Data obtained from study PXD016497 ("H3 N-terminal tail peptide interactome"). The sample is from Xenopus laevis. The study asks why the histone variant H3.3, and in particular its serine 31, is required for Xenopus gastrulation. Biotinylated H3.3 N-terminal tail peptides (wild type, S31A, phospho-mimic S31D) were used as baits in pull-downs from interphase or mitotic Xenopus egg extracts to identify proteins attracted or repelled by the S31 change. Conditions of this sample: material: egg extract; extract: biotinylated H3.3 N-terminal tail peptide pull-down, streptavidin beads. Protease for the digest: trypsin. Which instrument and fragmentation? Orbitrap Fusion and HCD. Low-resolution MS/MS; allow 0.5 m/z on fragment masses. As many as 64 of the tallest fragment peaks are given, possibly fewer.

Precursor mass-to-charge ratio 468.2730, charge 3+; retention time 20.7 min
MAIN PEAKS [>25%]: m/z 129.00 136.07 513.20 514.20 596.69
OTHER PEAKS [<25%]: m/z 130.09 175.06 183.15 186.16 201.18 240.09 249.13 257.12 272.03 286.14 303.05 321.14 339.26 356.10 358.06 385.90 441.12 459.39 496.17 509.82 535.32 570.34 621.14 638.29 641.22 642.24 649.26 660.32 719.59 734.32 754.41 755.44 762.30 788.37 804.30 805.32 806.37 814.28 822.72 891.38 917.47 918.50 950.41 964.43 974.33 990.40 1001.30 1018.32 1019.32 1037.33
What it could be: {"KEDLYIKPIQR": 0.50, "KEDLYLKPIQR": 0.50}
The sequence fits with Ile and with Leu.
Ions assigned, taking the likeliest candidate: imm(Y) at 136.07, y1 at 175.06, b2-H2O at 240.09, y4 2+ at 257.12, y2-NH3 at 286.14, y2 at 303.05, y5 2+ at 321.14, b3-NH3 at 356.10, y7 2+ at 459.39, y4-NH3 at 496.17, y4 at 513.20, y4 isotope at 514.20, y10 2+ at 638.29, y5 at 641.22, b5 at 649.26, y6 at 754.41, b6 at 762.30, y7 at 917.47